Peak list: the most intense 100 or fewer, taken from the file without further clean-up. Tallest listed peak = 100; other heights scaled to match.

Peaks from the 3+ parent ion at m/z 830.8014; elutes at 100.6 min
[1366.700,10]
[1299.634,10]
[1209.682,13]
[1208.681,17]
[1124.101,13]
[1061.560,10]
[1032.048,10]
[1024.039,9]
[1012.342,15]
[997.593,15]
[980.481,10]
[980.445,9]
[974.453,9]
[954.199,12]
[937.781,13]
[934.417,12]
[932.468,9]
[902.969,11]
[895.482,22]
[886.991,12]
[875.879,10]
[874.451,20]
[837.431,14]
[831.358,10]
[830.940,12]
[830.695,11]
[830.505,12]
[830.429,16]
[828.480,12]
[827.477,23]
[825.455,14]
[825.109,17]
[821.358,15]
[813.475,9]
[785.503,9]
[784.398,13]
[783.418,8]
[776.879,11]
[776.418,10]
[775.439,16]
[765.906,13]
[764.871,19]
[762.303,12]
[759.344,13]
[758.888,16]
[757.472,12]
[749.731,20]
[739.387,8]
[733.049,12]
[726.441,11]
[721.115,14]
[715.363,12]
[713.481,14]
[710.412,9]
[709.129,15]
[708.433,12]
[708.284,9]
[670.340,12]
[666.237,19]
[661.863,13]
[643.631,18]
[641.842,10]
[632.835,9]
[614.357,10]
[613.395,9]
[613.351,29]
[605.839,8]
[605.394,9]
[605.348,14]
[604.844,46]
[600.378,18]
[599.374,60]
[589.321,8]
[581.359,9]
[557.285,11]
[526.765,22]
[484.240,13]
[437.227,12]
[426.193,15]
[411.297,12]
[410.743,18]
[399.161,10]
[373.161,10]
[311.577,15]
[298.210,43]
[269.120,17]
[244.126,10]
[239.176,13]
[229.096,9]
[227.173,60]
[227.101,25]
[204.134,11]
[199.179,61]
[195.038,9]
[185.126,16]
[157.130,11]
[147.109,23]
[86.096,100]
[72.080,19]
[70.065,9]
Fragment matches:
599.374  y5
827.477  y7 +DI
997.593  y9 +GI
1208.681  y11 +PN
604.844  y11++
661.863  y12++ +N
775.439  y14++ +IN
227.173  b2 +II
298.210  b3 +A
411.297  b4 +I
613.351  b6 +SD
726.441  b7 +I
813.475  b8 +S
581.359  y5-H2O
874.451  y17-NH3++
1032.048  y20-NH3++
1124.101  y22-NH3++
708.433  b7-H2O
199.179  a2
825.109  precursor-NH3+++
70.065  imm(P)
86.096  imm(L/I)
600.378  y5 iso1
605.348  y11++ iso1
614.357  b6 iso1
828.480  y7 iso1
1209.682  y11 iso1
Proposed peptide: IIAISDISGAINNPNGIDIPELLK
Conf.: 99%
Calculated monoisotopic mass: 2489.3741 Da; Error: +3.3 ppm; Bond coverage: 12 of 23; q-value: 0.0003; Observed mass: 2489.382 Da; Order taken from the database: S5-D6, G9-A10, I11-N12, P14-N15, G16-I17, D18-I19, P20-K24

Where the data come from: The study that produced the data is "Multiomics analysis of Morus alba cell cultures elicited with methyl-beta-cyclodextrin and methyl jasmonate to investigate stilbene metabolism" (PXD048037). The sample originates from Morus alba. Experimental condition: material: suspension culture cells; extract: total protein, phenol extraction, tryptic digest. enzyme=trypsin. MS/MS on 6550 iFunnel Q-TOF LC/MS, fragmentation by CID.